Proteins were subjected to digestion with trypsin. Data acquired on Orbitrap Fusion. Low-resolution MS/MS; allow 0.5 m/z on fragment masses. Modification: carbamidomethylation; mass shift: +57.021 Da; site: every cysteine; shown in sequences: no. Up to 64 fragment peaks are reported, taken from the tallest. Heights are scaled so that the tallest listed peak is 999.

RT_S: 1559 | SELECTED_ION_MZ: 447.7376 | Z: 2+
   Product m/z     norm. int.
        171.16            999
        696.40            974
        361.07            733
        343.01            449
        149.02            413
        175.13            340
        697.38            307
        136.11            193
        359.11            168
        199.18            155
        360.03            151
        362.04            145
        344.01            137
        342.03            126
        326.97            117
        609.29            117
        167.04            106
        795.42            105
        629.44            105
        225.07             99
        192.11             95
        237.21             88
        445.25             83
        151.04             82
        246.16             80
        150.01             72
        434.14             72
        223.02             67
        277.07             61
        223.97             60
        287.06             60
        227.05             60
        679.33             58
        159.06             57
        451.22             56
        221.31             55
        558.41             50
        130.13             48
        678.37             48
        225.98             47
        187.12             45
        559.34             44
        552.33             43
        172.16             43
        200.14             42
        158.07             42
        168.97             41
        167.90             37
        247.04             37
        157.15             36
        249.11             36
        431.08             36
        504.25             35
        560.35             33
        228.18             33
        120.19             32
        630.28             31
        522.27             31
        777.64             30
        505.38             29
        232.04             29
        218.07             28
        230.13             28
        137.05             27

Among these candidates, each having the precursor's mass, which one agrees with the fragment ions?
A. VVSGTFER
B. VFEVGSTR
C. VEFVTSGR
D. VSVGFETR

Answer: A
Matched b and y ion counts: 9 for A, 3 for B, 3 for C and 7 for D.

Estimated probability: 0.99
Annotation: 120.19 (imm F); 157.15 (y1-H2O); 158.07 (y1-NH3); 171.16 (a2); 175.13 (y1); 199.18 (b2); 451.22 (y3); 552.33 (y4); 609.29 (y5); 678.37 (y6-H2O); 679.33 (y6-NH3); 696.40 (y6); 697.38 (y6 M+1); 795.42 (y7)